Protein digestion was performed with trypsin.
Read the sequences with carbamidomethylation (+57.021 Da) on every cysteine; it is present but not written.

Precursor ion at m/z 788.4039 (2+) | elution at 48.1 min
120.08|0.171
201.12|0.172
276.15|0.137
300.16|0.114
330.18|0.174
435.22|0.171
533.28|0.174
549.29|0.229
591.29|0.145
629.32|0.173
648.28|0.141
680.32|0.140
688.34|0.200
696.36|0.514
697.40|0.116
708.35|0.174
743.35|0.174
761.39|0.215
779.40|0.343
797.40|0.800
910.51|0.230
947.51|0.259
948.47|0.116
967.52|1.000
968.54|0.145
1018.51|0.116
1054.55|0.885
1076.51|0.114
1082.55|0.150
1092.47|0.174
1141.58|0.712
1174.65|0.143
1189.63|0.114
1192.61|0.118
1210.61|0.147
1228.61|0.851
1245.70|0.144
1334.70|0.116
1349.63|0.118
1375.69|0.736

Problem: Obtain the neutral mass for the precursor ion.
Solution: 1574.793 Da, the result of (m/z minus 1.00728) times 2.

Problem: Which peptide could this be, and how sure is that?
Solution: VTFSSSGITFSSVTR (high)

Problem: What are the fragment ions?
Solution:
549.29 y5
696.36 y6
797.40 y7
910.51 y8
967.52 y9
1054.55 y10
1141.58 y11
1228.61 y12
1375.69 y13
688.34 y13++
201.12 b2
435.22 b4
779.40 b8
1210.61 y12-H2O
330.18 b3-H2O
591.29 b6-H2O
761.39 b8-H2O
120.08 immonium F

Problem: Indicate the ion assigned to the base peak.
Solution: Assignment for m/z 967.52: y9, i.e. the last 9 residues (GITFSSVTR), charge 1+.

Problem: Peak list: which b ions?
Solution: b2, b4 and b8.

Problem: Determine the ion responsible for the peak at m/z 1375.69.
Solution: At m/z 1375.69: y13, corresponding to the last 13 residues (FSSSGITFSSVTR), charge 1+.